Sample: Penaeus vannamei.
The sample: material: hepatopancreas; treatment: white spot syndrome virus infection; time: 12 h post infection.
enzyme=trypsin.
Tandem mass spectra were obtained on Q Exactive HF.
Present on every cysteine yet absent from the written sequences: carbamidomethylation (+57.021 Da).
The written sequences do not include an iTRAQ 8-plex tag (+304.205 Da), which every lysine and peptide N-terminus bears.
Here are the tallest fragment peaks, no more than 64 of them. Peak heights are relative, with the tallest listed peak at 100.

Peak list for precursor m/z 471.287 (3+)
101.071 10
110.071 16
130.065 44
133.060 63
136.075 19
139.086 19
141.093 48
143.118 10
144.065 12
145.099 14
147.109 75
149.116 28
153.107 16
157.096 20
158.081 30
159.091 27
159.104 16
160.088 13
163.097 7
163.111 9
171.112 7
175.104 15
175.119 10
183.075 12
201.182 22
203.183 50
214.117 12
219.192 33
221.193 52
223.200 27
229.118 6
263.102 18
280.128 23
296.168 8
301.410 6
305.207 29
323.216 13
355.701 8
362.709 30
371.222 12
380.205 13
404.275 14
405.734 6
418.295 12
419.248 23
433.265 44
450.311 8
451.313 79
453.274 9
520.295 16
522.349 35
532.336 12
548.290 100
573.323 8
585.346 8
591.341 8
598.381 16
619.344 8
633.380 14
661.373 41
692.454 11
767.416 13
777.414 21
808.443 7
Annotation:
m/z 451.313: y1 +K
m/z 522.349: y2 +A
m/z 692.454: y4 +GL
m/z 433.265: b1 +Q
m/z 619.344: b2 +W
m/z 777.414: b4 +TG
m/z 101.071: imm(Q)
m/z 159.091: imm(W)
m/z 305.207: intact tag
Possible identities:
#1 QWTGLAK: 99%
Molecular formula: C51[13C]14H106N16[15N]2O16
Share of listed intensity explained: 19%
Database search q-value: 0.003
Protein: Phospholipid scramblase (C7M84_011595, A0A3R7M1A4)
Position in protein: 176-182
Precursor neutral mass: 1410.839 Da